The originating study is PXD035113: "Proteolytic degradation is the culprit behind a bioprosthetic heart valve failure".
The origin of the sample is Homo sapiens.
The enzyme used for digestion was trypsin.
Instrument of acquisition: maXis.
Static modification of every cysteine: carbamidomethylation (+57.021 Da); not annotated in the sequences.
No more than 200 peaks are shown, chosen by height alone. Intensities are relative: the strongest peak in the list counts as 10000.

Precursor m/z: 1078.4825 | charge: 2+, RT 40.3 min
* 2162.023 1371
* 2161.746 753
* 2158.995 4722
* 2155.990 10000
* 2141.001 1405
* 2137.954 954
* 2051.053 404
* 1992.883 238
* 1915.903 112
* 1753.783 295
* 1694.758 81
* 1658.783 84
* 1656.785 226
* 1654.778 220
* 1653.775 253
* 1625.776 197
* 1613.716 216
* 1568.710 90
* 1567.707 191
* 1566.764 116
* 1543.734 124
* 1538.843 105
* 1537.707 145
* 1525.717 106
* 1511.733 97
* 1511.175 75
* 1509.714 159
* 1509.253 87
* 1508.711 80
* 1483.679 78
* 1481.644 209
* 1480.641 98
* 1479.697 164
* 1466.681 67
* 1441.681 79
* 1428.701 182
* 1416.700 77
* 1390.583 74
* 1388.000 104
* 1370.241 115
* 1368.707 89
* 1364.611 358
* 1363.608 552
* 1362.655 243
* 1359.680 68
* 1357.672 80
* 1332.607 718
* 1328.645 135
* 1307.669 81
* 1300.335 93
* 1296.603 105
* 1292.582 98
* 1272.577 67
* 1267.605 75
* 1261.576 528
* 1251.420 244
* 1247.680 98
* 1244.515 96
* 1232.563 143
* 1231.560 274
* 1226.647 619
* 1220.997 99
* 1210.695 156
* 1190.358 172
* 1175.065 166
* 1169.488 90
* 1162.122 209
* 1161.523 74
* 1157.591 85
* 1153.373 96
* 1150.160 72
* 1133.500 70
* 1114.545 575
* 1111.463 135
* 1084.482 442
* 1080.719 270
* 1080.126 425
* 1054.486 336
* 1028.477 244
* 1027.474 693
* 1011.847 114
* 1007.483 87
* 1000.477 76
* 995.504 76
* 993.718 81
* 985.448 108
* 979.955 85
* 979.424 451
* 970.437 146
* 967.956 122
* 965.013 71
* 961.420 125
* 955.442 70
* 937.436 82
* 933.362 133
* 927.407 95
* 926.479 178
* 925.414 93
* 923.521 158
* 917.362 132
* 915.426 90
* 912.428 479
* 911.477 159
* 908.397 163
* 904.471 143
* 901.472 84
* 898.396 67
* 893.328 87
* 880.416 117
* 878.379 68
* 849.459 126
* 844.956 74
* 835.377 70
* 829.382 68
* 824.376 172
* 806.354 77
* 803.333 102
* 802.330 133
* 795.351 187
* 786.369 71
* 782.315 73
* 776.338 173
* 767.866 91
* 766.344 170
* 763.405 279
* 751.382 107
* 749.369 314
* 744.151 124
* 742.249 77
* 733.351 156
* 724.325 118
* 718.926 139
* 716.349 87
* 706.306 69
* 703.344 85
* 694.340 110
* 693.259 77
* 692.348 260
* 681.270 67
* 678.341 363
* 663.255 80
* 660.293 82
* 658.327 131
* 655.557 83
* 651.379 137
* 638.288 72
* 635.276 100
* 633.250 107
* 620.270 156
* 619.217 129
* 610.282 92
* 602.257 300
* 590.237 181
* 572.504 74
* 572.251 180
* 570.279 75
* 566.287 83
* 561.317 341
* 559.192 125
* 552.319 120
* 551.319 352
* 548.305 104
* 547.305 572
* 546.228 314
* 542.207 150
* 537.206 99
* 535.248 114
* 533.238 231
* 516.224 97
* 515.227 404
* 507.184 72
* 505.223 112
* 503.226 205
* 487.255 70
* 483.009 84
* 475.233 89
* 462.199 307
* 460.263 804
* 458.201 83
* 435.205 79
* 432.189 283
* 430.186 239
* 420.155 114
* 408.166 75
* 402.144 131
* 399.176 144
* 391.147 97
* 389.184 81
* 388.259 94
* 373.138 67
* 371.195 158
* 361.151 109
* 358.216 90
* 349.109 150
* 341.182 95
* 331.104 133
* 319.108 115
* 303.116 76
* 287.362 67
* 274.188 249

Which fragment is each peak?
* 274.188 = y2
* 460.263 = y3
* 547.305 = y4
* 678.341 = y5
* 749.369 = y6
* 912.428 = y7
* 1027.474 = y8
* 1084.482 = y9
* 1231.560 = y10
* 1332.607 = y11
* 1479.697 = y12
* 1694.758 = y15
* 898.396 = y16++
* 361.151 = b3
* 462.199 = b4
* 533.238 = b5
* 620.270 = b6
* 824.376 = b8
* 925.414 = b9
* 1244.515 = b12
* 515.227 = b5-H2O
* 602.257 = b6-H2O
* 806.354 = b8-H2O
* 1054.486 = b10-H2O
* 548.305 = y4 M+1
* 1028.477 = y8 M+1
* 1232.563 = y10 M+1

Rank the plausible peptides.
LSCTASGFTFGDYAMSWVR (high)

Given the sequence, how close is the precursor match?
The m/z calculates to 1078.4824, so the error is +0.1 ppm.

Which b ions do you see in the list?
b3, b4, b5, b6, b8, b9 and b12.